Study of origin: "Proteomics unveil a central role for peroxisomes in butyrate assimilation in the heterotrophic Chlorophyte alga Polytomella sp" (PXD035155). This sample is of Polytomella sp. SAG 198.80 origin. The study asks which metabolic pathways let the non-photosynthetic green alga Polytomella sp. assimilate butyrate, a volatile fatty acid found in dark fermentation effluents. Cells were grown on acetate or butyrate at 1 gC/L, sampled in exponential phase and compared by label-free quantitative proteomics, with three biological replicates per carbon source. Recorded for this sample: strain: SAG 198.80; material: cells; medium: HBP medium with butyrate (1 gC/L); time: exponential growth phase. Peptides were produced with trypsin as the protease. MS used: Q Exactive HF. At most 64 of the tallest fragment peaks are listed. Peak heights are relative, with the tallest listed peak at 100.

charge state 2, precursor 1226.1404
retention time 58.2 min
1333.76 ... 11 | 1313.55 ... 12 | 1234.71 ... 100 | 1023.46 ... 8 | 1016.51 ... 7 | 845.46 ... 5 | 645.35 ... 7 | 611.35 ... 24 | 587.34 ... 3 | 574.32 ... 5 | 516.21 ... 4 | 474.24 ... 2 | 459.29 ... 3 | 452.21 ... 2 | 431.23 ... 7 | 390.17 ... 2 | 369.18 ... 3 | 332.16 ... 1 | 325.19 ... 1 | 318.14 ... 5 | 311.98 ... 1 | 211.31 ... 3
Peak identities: 325.19 PVQ internal, 369.18 b4-18, 516.21 b5-18, 611.35 y5, 1234.71 y11, 1333.76 y12
First choice: ESGLM(+15.99)LELNDVPVQSLVPEPLR 0.60